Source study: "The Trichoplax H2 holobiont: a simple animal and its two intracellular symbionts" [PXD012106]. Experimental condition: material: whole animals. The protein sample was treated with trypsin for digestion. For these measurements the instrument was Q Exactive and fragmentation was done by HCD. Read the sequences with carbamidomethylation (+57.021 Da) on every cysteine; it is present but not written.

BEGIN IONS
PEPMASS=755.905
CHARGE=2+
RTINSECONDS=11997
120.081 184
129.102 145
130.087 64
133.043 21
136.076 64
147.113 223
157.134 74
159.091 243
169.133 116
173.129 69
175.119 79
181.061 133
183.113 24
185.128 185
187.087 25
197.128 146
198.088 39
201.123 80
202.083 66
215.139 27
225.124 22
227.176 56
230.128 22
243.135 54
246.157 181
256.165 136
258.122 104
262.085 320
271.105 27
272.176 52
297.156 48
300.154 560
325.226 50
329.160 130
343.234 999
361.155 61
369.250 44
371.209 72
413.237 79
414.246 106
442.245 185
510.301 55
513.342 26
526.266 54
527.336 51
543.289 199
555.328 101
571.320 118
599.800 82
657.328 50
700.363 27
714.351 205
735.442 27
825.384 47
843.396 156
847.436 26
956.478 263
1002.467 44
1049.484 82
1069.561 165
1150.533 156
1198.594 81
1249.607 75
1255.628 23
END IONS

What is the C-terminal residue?
Lysine [K].

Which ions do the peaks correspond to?
147.113 y1 +K | 543.289 y5 | 657.328 y6 +N | 714.351 y7 +G | 843.396 y8 +E | 956.478 y9 +L | 1069.561 y10 +L | 185.128 b2 +IA | 256.165 b3 +A | 442.245 b4 +W | 555.328 b5 +L | 129.102 y1-H2O | 130.087 y1-NH3 | 201.123 y2-NH3 | 526.266 y5-NH3 | 825.384 y8-H2O | 157.134 a2 | 527.336 a5 | 300.154 internal-LEG | 329.160 internal-AAW | 371.209 internal-AWL | 413.237 internal-LLEG | 159.091 imm(W)

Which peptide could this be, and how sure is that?
IAAWLLEGNPNNAK - 0.99

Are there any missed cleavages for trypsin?
No, none.

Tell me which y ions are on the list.
y1, y5, y6, y7, y8, y9 and y10.